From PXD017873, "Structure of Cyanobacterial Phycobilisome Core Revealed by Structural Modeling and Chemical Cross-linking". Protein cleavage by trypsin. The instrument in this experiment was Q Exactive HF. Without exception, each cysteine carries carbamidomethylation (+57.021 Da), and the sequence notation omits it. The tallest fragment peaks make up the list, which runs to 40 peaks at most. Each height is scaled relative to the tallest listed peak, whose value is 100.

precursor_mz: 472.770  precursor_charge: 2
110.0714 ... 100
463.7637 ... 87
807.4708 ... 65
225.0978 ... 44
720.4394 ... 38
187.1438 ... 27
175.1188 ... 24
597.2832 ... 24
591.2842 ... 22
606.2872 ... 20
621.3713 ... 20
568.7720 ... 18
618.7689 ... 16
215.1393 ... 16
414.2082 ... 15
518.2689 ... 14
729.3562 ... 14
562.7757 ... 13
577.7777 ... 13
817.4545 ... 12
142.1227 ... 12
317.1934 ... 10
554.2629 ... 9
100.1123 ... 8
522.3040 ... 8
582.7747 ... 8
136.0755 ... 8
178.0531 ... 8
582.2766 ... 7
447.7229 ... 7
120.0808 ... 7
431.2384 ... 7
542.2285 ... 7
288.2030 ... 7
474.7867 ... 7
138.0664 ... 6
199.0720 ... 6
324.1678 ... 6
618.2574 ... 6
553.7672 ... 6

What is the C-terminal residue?
Arginine, i.e. R.

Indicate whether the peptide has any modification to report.
No, nothing to report.

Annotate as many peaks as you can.
imm. H	110.0714
imm. F	120.0808
y1+	175.1188
b2+	225.0978
y2+	288.2030
b3+	324.1678
precursor-H2O++	463.7637
y4+	522.3040
y5+	621.3713
y6+	720.4394
y7+	807.4708

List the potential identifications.
HSVVSFIR
Reliability: 99%